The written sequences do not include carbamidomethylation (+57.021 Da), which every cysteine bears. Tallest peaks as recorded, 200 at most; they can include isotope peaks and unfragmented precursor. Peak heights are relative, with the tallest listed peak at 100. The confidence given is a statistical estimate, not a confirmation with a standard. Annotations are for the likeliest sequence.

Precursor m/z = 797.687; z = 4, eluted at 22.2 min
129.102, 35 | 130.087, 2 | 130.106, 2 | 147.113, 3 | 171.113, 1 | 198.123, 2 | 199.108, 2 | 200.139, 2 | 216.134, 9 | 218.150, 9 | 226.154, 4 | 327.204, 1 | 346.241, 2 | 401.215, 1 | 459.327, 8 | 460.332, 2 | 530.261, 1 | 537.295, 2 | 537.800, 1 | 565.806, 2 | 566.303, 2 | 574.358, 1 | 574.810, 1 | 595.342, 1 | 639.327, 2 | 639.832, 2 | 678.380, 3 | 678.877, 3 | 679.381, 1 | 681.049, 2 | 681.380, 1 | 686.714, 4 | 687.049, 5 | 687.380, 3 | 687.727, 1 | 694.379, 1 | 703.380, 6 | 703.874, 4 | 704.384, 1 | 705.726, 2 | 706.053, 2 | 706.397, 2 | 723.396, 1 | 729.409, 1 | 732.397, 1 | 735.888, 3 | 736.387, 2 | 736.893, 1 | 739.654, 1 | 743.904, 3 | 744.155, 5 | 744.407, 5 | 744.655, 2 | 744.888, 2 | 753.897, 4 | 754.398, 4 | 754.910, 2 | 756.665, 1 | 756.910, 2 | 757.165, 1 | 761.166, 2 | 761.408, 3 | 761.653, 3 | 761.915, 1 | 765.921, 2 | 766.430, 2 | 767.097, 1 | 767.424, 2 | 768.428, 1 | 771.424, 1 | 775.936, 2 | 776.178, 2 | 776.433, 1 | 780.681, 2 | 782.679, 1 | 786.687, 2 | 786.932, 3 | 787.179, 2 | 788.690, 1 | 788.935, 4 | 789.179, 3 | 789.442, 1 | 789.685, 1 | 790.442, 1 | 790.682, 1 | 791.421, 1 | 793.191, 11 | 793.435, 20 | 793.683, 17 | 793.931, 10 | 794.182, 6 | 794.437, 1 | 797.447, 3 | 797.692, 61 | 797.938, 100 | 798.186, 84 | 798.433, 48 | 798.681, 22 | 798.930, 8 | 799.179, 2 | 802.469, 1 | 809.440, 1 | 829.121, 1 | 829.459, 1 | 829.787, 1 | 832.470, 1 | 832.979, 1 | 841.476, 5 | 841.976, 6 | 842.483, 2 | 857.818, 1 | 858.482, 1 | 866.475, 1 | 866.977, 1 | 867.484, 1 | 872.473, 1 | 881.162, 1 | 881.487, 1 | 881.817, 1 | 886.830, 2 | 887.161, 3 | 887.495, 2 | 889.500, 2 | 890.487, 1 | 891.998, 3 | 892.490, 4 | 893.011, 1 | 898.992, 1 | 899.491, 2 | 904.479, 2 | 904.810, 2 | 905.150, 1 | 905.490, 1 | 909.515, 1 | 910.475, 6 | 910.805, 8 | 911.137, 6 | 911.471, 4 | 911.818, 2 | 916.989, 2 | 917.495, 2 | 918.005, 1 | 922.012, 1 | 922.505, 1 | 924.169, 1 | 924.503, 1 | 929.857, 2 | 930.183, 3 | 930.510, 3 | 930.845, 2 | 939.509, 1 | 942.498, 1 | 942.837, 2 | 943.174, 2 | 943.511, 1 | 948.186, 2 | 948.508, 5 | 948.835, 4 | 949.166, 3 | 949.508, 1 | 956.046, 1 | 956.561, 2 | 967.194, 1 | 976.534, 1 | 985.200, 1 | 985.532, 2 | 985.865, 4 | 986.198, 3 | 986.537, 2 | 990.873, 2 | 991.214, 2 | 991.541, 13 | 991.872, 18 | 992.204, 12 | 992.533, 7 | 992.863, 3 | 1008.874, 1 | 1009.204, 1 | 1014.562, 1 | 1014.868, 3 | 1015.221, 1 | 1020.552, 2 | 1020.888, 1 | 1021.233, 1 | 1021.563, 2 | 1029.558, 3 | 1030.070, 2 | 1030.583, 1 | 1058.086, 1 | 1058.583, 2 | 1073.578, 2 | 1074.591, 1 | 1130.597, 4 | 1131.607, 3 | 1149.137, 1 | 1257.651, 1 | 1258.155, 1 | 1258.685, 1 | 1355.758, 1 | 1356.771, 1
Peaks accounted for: 147.113 y1, 218.150 y2, 346.241 y3, 459.327 y4, 574.358 y5, 802.469 y7, 889.500 y8, 976.534 y9, 1073.578 y10, 537.295 y10^2, 1130.597 y11, 565.806 y11^2, 1258.685 y12, 1355.758 y13, 678.380 y13^2, 841.476 y16^2, 891.998 y17^2, 956.046 y18^2, 723.396 y20^3, 857.818 y23^3, 886.830 y24^3, 929.857 y25^3, 991.541 y27^3, 743.904 y27^4, 775.936 y28^4, 216.134 b2, 401.215 b4, 530.261 b5, 1020.552 b9, 574.810 b10^2, 639.327 b11^2, 703.380 b12^2, 753.897 b13^2, 866.475 b15^2, 916.989 b16^2, 1029.558 b18^2, 686.714 b18^3, 1058.086 b19^2, 705.726 b19^3, 767.097 b21^3, 829.121 b23^3, 910.475 b25^3, 948.186 b26^3, 990.873 b27^3, 1014.562 b28^3, 129.102 y1-H2O, 130.087 y1-NH3, 200.139 y2-H2O, 872.473 y8-NH3, 832.470 y16-H2O^2, 198.123 b2-H2O, 199.108 b2-NH3, 694.379 b12-H2O^2, 744.888 b13-H2O^2, 793.191 prec-H2O^4, 793.435 prec-NH3^4, 797.692 prec^4, 226.154 int. PK, 327.204 int. KTP, 130.106 y1-H2O iso1, 460.332 y4 iso1, 537.800 y10^2 iso1, 566.303 y11^2 iso1, 639.832 b11^2 iso1, 678.877 y13^2 iso1, 679.381 y13^2 iso2, 687.049 b18^3 iso1, 687.380 b18^3 iso2, 744.155 y27^4 iso1, 744.407 y27^4 iso2, 744.655 y27^4 iso3, 754.398 b13^2 iso1, 793.683 prec-NH3^4 iso1, 793.931 prec-NH3^4 iso2, 794.182 prec-NH3^4 iso3, 797.938 prec^4 iso1, 798.186 prec^4 iso2, 798.433 prec^4 iso3, 829.459 b23^3 iso1, 829.787 b23^3 iso2, 841.976 y16^2 iso1, 842.483 y16^2 iso2, 866.977 b15^2 iso1, 867.484 b15^2 iso2, 887.161 y24^3 iso1, 887.495 y24^3 iso2, 910.805 b25^3 iso1, 911.137 b25^3 iso2, 911.471 b25^3 iso3, 917.495 b16^2 iso1, 930.183 y25^3 iso1, 930.510 y25^3 iso2, 930.845 y25^3 iso3, 991.214 b27^3 iso1, 991.872 y27^3 iso1, 992.204 y27^3 iso2, 992.533 y27^3 iso3, 1021.563 b9 iso1, 1058.583 b19^2 iso1, 1131.607 y11 iso1, 1356.771 y13 iso1
Assignment: SKGQESFKKQEKTPKTPKGPSSVEDIKAK, 99%
Explained intensity: 78%
Source protein: Nucleophosmin (NPM1, P06748)
Position in protein: 222-250
Taxon: Homo sapiens
Order not shown by the fragments: G3-Q4, F7-K9, P14-K15

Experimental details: This sample is of Homo sapiens origin. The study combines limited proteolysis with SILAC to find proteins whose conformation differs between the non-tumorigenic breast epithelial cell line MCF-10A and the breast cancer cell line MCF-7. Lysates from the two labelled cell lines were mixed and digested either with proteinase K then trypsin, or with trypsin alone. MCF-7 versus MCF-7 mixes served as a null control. enzyme=trypsin. The spectra were recorded with HCD fragmentation.